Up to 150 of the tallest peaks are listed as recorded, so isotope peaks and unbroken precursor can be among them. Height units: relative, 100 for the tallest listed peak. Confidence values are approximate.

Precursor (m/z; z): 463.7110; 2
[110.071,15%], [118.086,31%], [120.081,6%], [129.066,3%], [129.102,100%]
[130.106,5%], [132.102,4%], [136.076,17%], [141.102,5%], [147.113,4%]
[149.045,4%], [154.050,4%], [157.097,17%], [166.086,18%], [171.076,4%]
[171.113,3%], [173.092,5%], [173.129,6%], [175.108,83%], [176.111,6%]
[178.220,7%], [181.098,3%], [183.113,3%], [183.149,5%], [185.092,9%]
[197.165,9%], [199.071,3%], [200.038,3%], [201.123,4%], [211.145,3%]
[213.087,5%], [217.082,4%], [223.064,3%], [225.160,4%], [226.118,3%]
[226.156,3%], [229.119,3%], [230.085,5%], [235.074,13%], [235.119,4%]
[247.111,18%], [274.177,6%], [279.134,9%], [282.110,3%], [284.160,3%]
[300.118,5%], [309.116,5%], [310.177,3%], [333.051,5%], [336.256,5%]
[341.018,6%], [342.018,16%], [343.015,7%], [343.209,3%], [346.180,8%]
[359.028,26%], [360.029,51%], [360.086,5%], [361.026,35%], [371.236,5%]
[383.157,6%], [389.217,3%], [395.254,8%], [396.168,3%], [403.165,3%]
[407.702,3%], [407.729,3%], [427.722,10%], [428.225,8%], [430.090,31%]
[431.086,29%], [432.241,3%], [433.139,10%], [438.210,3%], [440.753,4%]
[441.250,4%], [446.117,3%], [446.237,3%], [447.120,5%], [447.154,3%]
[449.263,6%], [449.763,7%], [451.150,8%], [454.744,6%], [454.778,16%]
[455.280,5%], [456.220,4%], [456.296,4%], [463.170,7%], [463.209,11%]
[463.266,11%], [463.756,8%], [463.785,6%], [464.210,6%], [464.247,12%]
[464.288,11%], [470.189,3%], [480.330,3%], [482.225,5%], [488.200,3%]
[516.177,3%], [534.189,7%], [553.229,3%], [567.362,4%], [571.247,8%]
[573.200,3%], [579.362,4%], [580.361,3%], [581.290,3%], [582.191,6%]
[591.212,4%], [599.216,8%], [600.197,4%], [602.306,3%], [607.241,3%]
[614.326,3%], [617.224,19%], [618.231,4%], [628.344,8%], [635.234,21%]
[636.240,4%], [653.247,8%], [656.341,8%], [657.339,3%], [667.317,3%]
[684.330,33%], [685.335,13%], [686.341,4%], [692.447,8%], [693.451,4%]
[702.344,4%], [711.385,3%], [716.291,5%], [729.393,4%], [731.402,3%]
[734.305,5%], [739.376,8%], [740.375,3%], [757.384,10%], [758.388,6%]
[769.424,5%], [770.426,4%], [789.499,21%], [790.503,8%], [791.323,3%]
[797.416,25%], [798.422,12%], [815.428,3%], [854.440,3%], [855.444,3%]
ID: SM[Oxidation]SETTVGV (confident, 99%)
Calculated mass: 925.4063 Da; Matched intensity: 18%; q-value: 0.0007; Stretches of unproven order: S1-M2, S3-E4
Peak assignments:
mz,ion
175.108,y2
118.086,y1
635.234,b6-H2O
157.097,y2-H2O
235.074,b2
433.139,b4-H2O
653.247,b6
451.150,b4
534.189,b5-H2O
176.111,y2 M+1
274.177,y3
734.305,b7-H2O
636.240,b6-H2O M+1
171.076,b2-CH4SO
791.323,b8-H2O
488.200,b5-CH4SO

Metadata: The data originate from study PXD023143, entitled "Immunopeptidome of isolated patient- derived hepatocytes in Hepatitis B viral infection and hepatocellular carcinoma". The sample was prepared from Homo sapiens. The sample: extract: HLA-I bound peptides (immunoprecipitation). Proteolytic digestion was not part of the sample preparation. Acquisition details: instrument Orbitrap Fusion Lumos, fragmentation HCD.